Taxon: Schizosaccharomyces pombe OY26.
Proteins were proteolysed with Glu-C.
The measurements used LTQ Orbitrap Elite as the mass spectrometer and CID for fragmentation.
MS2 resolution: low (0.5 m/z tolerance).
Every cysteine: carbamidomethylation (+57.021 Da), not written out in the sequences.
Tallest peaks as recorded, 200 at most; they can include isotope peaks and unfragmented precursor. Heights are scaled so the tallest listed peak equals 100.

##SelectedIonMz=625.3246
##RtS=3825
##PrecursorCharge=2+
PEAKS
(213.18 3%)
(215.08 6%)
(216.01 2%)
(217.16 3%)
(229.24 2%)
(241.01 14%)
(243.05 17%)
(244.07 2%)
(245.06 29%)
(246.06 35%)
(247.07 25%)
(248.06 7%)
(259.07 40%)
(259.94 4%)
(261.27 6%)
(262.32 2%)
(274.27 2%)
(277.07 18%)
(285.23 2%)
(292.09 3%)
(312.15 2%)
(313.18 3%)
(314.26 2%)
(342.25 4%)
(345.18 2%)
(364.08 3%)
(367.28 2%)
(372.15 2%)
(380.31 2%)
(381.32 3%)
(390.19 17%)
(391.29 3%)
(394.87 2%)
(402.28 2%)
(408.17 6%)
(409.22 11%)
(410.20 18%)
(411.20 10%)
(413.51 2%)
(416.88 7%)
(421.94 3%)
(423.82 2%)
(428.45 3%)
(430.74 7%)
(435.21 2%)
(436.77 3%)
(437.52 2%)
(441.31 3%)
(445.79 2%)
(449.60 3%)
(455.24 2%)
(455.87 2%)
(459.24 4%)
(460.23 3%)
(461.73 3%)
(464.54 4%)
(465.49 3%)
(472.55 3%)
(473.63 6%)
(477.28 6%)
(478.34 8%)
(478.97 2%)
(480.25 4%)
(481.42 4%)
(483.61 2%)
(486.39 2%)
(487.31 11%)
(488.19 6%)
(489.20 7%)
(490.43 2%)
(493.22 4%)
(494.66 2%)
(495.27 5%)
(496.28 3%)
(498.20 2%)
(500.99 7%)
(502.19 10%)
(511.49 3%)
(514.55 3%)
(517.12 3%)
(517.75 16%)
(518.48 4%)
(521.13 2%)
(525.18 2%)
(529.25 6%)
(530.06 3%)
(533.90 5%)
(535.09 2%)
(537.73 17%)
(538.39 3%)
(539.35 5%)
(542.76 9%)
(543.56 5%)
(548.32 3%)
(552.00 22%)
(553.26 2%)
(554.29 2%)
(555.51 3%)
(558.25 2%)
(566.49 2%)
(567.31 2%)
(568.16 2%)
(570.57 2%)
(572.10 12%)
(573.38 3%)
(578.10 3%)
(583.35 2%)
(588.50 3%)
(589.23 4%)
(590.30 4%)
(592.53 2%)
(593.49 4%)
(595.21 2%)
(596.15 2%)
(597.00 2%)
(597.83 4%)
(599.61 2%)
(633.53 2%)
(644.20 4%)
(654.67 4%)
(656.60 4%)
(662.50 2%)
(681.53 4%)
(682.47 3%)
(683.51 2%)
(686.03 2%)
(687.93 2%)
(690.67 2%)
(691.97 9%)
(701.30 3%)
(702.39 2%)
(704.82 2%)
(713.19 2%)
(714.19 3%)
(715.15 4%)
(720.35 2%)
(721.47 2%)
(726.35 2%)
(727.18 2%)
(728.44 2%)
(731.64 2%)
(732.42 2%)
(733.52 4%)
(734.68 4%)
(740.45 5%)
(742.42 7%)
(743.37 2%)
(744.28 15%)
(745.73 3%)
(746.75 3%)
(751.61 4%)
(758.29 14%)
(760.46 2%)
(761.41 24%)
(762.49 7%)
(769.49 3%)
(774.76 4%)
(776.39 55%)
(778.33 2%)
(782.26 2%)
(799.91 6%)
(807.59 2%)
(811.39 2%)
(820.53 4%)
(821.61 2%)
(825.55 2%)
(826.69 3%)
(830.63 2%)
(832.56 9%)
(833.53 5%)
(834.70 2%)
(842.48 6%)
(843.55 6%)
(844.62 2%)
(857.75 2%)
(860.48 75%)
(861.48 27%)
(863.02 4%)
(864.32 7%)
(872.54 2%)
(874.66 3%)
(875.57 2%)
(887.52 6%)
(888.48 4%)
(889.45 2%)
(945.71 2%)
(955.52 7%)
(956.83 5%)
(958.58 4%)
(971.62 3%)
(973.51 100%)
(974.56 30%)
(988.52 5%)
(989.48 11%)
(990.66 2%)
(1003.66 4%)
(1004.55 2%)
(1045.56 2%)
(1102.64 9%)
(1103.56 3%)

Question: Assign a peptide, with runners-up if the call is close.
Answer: FGSAGKNVVIEE
Estimated confidence: confident
Not ruled out: -

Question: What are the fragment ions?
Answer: y(2) = 277.07; y(3) = 390.19; y(4) = 489.20; y(8) = 887.52; b(3) = 292.09; b(6) = 548.32; b(8) = 761.41; b(9) = 860.48; b(10) = 973.51; b(10)^2 = 487.31; y(2)-H2O = 259.07; b(8)-NH3 = 744.28; b(9)-H2O = 842.48; b(10)-H2O = 955.52; y(11)-H2O^2 or b(11)-H2O^2 = 542.76; y(11)^2 or b(11)^2 = 552.00; b(11) or y(11) = 1102.64; y(3) isotope = 391.29; b(8) isotope = 762.49; b(9) isotope = 861.48; y(8) isotope = 888.48; b(10) isotope = 974.56